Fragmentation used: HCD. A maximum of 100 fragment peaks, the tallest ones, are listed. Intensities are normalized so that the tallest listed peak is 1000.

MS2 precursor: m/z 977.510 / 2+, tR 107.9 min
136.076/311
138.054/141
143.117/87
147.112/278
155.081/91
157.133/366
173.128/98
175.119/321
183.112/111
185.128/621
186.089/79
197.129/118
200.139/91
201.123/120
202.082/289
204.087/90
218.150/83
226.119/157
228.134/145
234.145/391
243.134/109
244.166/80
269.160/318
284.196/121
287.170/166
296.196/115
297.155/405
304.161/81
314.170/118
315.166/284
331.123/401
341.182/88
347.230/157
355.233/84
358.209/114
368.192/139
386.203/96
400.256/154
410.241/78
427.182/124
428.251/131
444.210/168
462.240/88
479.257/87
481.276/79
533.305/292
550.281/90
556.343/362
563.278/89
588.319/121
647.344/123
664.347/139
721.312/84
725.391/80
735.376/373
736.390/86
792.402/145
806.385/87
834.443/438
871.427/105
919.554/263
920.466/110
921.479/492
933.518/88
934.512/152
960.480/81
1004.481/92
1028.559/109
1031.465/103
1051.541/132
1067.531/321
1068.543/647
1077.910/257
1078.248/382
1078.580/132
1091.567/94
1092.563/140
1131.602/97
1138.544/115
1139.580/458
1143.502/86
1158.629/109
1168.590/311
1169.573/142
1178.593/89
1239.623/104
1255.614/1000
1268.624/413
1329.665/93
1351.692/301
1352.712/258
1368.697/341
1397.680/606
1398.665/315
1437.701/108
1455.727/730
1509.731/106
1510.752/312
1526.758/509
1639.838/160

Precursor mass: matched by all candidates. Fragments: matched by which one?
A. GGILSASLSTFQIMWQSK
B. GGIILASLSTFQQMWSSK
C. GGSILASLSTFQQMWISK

GGSILASLSTFQQMWISK, candidate C. Matching b and y ions: 12 for A, 3 for B and 17 for C.

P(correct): 99%
Assigned peaks:
m/z 147.112: y1 +K
m/z 234.145: y2 +S
m/z 347.230: y3 +I
m/z 533.305: y4 +W
m/z 664.347: y5 +M
m/z 792.402: y6 +Q
m/z 920.466: y7 +Q
m/z 1067.531: y8 +F
m/z 1168.590: y9 +T
m/z 1255.614: y10 +S
m/z 1368.697: y11 +L
m/z 1455.727: y12 +S
m/z 1526.758: y13 +A
m/z 1639.838: y14 +L
m/z 202.082: b3 +GGS
m/z 315.166: b4 +I
m/z 428.251: b5 +L
m/z 1437.701: y12-H2O
m/z 1509.731: y13-NH3
m/z 297.155: b4-H2O
m/z 410.241: b5-H2O
m/z 481.276: b6-H2O
m/z 287.170: a4
m/z 400.256: a5